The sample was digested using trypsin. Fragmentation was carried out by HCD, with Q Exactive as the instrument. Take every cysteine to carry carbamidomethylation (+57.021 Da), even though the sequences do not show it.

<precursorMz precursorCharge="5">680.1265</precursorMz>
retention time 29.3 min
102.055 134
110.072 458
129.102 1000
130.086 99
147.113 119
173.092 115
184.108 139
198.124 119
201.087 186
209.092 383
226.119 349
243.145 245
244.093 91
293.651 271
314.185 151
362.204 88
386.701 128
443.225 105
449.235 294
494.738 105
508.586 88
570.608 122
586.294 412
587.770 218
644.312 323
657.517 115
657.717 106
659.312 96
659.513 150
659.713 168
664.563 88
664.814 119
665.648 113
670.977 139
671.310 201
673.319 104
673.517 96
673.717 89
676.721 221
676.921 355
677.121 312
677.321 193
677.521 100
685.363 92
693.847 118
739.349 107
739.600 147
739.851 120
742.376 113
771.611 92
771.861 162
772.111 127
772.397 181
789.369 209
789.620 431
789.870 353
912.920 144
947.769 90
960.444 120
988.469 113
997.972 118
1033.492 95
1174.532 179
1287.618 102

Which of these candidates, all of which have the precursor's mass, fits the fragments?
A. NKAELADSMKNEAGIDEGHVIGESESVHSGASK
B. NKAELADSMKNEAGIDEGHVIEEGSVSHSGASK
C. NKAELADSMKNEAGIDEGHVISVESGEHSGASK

Option A: NKAELADSMKNEAGIDEGHVIGESESVHSGASK.

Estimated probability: 99%
Annotation:
m/z 102.055: immonium E
m/z 110.072: immonium H
m/z 129.102: y1-18
m/z 130.086: y1-17
m/z 147.113: y1
m/z 173.092: y4-17(2+)
m/z 201.087: int AE
m/z 226.119: b2-17
m/z 243.145: b2
m/z 244.093: int NE
m/z 293.651: y6(2+)
m/z 314.185: b3
m/z 362.204: y4
m/z 386.701: y8(2+)
m/z 443.225: b4
m/z 449.235: y5
m/z 494.738: y10(2+)
m/z 508.586: y15(3+)
m/z 570.608: y17(3+)
m/z 586.294: y6
m/z 587.770: y12(2+)
m/z 644.312: y13(2+)
m/z 665.648: y20(3+)
m/z 670.977: b19(3+)
m/z 671.310: b19(3+) iso1
m/z 676.721: prec-17(5+)
m/z 676.921: prec-17(5+) iso1
m/z 677.121: prec-17(5+) iso2
m/z 677.321: prec-17(5+) iso3
m/z 685.363: y7
m/z 693.847: y14(2+)
m/z 742.376: b7
m/z 772.397: y8
m/z 912.920: y18(2+)
m/z 947.769: y28(3+)
m/z 960.444: b9
m/z 988.469: y10
m/z 997.972: y20(2+)
m/z 1033.492: y21(2+)
m/z 1174.532: y12
m/z 1287.618: y13